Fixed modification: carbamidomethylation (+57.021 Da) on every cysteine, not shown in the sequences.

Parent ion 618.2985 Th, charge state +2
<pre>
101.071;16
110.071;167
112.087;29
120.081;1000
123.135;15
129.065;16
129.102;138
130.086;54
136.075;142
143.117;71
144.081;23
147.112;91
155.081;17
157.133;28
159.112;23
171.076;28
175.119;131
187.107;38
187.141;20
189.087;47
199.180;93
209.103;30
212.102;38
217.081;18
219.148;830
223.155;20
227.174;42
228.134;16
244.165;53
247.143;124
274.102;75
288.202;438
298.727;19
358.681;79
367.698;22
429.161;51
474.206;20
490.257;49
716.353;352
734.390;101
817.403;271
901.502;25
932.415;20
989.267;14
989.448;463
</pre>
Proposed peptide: FVGDTPESDIR
Match confidence: high, 99%
Mods: none
Elemental formula: C53H82N14O20
Calculated mass: 1234.5830 Da
Precursor error: -0.4 ppm
Matched intensity: 74%
Bonds covered: 6 of 10
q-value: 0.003
Observed mass: 1234.582 Da
Marked peaks: imm(R-NH3) at 112.087, imm(F) at 120.081, y1+ at 175.119, internal DT-CO at 189.087, internal DT at 217.081, a2+ at 219.148, b2+ at 247.143, internal GDT at 274.102, y2+ at 288.202, y6++ at 358.681, internal PESD at 429.161, y4+ at 490.257, y6+ at 716.353, y7+ at 817.403, y9+ at 989.448

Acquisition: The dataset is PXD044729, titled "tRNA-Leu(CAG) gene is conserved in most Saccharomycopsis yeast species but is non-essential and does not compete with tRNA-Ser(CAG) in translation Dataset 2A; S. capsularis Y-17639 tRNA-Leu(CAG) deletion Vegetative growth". Sample organism: Saccharomycopsis capsularis. The study asks whether the conserved tRNA-Leu(CAG) gene in Saccharomycopsis yeasts, which translate CUG as serine, contributes to leucine translation at CUG codons. This dataset covers proteomics of an S. capsularis strain with the single tRNA-Leu(CAG) gene deleted, grown vegetatively, to check the amino acid identity at CUG sites. Peptides were produced with trypsin as the protease. Which instrument? Q Exactive. Peaks come from MaxQuant's processed lists, in which most multiply charged fragments are given as 1+.